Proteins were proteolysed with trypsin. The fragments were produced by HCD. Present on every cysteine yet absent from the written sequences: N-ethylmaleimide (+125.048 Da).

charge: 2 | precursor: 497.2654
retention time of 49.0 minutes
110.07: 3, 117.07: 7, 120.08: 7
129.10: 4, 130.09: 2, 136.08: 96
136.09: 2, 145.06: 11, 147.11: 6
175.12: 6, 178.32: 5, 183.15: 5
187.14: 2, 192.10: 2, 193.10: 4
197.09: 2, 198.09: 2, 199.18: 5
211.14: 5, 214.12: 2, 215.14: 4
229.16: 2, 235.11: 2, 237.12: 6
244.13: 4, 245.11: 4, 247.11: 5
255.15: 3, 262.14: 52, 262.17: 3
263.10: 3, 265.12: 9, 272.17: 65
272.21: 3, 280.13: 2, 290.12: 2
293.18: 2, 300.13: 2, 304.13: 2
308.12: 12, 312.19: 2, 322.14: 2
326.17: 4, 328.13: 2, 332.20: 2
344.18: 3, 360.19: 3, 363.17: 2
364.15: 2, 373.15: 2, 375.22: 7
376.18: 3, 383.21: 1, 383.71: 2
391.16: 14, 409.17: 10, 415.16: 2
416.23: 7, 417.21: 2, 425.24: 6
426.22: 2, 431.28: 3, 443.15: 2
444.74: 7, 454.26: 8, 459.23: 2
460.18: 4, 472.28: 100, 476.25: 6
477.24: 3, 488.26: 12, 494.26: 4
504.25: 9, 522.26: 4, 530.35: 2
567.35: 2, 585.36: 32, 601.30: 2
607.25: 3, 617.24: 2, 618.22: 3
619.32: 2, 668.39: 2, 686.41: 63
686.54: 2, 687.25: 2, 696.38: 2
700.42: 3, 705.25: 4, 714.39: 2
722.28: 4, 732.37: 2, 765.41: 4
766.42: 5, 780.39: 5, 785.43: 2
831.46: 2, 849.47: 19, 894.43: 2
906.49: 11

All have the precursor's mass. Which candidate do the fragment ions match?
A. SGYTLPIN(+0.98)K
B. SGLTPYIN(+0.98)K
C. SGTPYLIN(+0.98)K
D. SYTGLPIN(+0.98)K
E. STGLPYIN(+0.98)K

Best fit: A
b and y ion matches: 15 for A, 8 for B, 8 for C, 10 for D and 5 for E.

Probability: 0.99
What each peak is:
117.07: a2
129.10: y1-H2O
130.09: y1-NH3
136.08: imm Y
145.06: b2
147.11: y1
183.15: int LP-CO
187.14: int TL-CO
211.14: int LP
215.14: int TL
237.12: int YT-CO
244.13: y2-H2O
245.11: y2-NH3
247.11: int YT-H2O
262.14: y2
265.12: int YT
280.13: a3
290.12: b3-H2O
293.18: y5 2+
304.13: int GYT-H2O
308.12: b3
312.19: int TLP
322.14: int GYT
326.17: int PIN(+0.98)
375.22: y3
391.16: b4-H2O
409.17: b4
416.23: y7-H2O 2+
425.24: y7 2+
444.74: y8-H2O 2+
454.26: y4-H2O
472.28: y4
488.26: precursor-H2O 2+
494.26: a5
504.25: b5-H2O
522.26: b5
585.36: y5
601.30: b6-H2O
619.32: b6
668.39: y6-H2O
686.41: y6
714.39: b7-H2O
831.46: y7-H2O
849.47: y7
906.49: y8